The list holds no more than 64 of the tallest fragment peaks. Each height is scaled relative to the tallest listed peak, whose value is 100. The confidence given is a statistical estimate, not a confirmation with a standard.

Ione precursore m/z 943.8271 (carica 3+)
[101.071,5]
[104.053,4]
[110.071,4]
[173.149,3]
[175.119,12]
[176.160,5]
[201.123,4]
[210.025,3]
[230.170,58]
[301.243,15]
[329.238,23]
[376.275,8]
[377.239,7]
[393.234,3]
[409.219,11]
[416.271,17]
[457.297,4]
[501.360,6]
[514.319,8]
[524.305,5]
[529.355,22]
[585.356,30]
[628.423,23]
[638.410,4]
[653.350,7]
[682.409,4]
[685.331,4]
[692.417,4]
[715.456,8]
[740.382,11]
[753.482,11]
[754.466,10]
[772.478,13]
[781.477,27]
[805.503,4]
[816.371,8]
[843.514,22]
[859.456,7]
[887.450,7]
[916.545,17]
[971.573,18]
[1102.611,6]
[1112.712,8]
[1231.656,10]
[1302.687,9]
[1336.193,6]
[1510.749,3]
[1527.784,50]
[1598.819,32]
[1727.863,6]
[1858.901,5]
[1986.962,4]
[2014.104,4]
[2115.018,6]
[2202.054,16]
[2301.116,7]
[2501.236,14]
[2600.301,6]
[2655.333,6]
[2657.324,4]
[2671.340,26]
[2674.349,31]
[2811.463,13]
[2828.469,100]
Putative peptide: (tmt)-VSLVSGAQMEAPQK(tmt)EMFEFSR
Assignment confidence: 99%
Modifications: a TMT 6/10/11-plex tag on the N-terminus and a TMT 6/10/11-plex tag on K14 | Elemental formula: C119[13C]8H203N29[15N]2O37S2 | Calculated mass: 2828.4607 Da | Error: -0.4 ppm | Neutral mass: 2828.459 Da | Order not fixed by the main ion series: P12-E15, F17-E18, F19-S20
Peak assignments: 101.071 -> imm(Q) | 104.053 -> imm(M) | 175.119 -> y1 | 201.123 -> internal SL | 230.170 -> whole tag | 301.243 -> a1 | 329.238 -> b1 | 409.219 -> y3 | 416.271 -> b2 | 501.360 -> a3 | 529.355 -> b3 | 628.423 -> b4 | 685.331 -> y5 | 715.456 -> b5 | 754.466 -> b6-H2O | 772.478 -> b6 | 816.371 -> y6 | 843.514 -> b7 | 971.573 -> b8 | 1102.611 -> b9 | 1231.656 -> b10 | 1302.687 -> b11 | 1598.819 -> y11 | 1727.863 -> y12 | 1858.901 -> y13 | 1986.962 -> y14 | 2014.104 -> b15 | 2115.018 -> y16 | 2202.054 -> y17 | 2301.116 -> y18 | 2501.236 -> y20

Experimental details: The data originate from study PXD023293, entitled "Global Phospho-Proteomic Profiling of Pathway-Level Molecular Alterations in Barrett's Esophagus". Sample: Homo sapiens. Experimental condition: material: esophageal biopsy; multiplexed: Barrett's esophagus, paired adjacent normal and non-Barrett's control biopsies. Digested with trypsin. The peptides were measured on Q Exactive HF-X. These are deconvoluted peaks, so an ion of higher charge, the precursor included, can appear at its 1+ m/z.